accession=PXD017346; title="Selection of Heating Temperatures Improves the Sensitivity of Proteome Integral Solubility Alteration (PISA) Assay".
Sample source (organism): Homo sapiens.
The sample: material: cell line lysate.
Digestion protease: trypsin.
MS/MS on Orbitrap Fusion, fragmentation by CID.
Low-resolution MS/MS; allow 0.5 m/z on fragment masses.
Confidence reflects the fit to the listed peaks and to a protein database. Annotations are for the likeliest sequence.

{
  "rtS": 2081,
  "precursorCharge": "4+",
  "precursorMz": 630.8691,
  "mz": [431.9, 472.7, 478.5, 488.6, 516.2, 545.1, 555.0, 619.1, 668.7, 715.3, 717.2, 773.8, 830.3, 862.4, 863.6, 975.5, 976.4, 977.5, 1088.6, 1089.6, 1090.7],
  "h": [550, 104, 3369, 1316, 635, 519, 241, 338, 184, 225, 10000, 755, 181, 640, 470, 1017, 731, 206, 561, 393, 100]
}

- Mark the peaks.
  717.2 -> y10++ | 478.5 -> y10+++ | 488.6 -> b6++ | 975.5 -> b6 | 773.8 -> y11++ | 976.4 -> b6 M+1 | 862.4 -> b5 | 516.2 -> y11+++ | 1088.6 -> b7 | 619.1 -> y8++ | 555.0 -> y7++ | 715.3 -> b4

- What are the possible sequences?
  (tmt)-IPC(cam)DFLIPVQTQHPIRK(tmt), probability 0.99

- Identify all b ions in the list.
  b4, b5, b6 and b7.

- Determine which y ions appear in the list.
  y7, y8, y10 and y11.